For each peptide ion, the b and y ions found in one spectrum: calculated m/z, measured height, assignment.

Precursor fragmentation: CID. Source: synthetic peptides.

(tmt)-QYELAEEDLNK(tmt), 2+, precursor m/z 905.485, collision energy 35
358.23 29 b1
376.28 21 y1
490.32 18 y2
521.29 22 b2
603.40 100 y3
650.33 76 b3
718.43 32 y4
763.42 50 b4
834.46 43 b5
847.47 37 y5
963.50 39 b6
976.51 35 y6
1047.55 54 y7
1092.54 26 b7
1160.64 45 y8
1207.57 96 b8
1289.68 20 y9
1320.65 13 b9
1434.69 13 b10
1452.74 42 y10

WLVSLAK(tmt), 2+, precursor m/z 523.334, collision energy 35
300.17 34 b2
373.75 7 y5++
376.28 59 y1
399.24 24 b3
430.29 2 y6++
447.31 100 y2
486.27 51 b4
560.40 19 y3
599.36 38 b5
647.43 51 y4
670.39 19 b6
746.50 43 y5
859.58 1 y6

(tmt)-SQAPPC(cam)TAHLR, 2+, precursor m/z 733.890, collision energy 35
288.20 1 y2
299.18 2 y5++
317.20 13 b1
425.26 3 y3
427.72 10 y7++
445.26 50 b2
476.25 5 y8++
496.30 4 y4
516.30 67 b3
575.79 1 y10++
590.29 23 b9++
597.35 6 y5
613.35 4 b4
646.83 17 b10++
757.38 3 y6
854.43 11 y7
870.43 2 b6
951.48 100 y8
971.48 5 b7
1022.52 22 y9
1042.52 13 b8
1150.58 10 y10
1179.58 4 b9
1292.66 8 b10

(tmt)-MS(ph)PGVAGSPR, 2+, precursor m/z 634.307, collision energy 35
272.17 4 y2
359.20 2 y3
361.21 4 b1
416.23 6 y4
487.26 12 y5
528.21 18 b2
625.26 29 b3
643.35 2 y7
682.28 3 b4
740.40 100 y8
781.35 9 b5
852.39 5 b6
907.40 2 y9
909.41 3 b7
996.44 2 b8
1093.50 2 b9

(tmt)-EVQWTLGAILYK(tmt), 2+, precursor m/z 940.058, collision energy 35
359.21 19 b1
376.28 100 y1
458.28 17 b2
503.83 4 y7++
539.34 21 y2
586.34 38 b3
647.39 2 y9++
652.42 33 y3
711.42 6 y10++
760.96 4 y11++
765.51 21 y4
772.42 17 b4
836.54 21 y5
873.47 25 b5
893.57 38 y6
986.55 17 b6
1006.65 17 y7
1043.57 15 b7
1107.70 27 y8
1114.61 25 b8
1227.69 21 b9
1293.78 21 y9
1340.78 12 b10
1421.84 8 y10
1503.84 8 b11
1520.90 8 y11

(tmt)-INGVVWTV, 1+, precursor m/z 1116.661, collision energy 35
343.25 3 b1
457.30 8 b2
514.32 20 b3
613.39 65 b4
712.46 100 b5
774.41 1 y7
898.53 73 b6
999.58 61 b7